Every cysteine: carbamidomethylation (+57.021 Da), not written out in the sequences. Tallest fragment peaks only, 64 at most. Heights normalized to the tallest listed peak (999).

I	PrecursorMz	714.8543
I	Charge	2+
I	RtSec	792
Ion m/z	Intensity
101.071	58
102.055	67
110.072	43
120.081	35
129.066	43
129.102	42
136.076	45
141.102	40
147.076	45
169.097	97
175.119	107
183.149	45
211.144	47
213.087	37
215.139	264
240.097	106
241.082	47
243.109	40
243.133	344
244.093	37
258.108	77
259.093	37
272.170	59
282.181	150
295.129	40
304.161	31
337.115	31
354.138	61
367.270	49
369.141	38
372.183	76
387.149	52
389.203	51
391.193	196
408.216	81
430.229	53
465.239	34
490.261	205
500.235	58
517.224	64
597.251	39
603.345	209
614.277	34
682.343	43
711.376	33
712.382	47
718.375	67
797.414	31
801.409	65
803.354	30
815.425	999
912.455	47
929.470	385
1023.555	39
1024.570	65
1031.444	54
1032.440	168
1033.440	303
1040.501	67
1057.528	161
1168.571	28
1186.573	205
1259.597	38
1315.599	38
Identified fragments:
- 175.119: y1+
- 304.161: y2+
- 391.193: y3+
- 490.261: y4+
- 603.345: y5+
- 718.375: y6+
- 815.425: y7+
- 408.216: y7++
- 929.470: y8+
- 465.239: y8++
- 1057.528: y9+
- 1186.573: y10+
- 243.133: b2+
- 500.235: b4+
- 614.277: b5+
- 797.414: y7-H2O+
- 1040.501: y9-NH3+
- 597.251: b5-NH3+
- 215.139: a2+
- 213.087: PD internal
- 240.097: EQ-H2O internal
- 241.082: EE-H2O internal
- 243.109: QN internal
- 258.108: EQ internal
- 259.093: EE internal
- 369.141: EEQ-H2O internal
- 387.149: EEQ internal
- 101.071: immonium Q
- 102.055: immonium E
What it could be:
#1 LEEQNPDIVSER (99%)
Modified residues: none | Monoisotopic mass: 1427.6892 Da | Share of listed intensity explained: 65% | Bonds covered: 10 of 11 | Order taken from the database: L1-E2

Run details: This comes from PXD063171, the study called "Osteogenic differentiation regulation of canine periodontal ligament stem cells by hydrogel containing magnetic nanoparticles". Sample species: Canis lupus lupus. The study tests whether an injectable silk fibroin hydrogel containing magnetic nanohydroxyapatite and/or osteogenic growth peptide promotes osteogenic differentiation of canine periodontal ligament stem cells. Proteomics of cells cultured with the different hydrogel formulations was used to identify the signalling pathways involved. Conditions of this sample: material: periodontal ligament stem cells. Digest: trypsin. Instrument for these spectra: Q Exactive.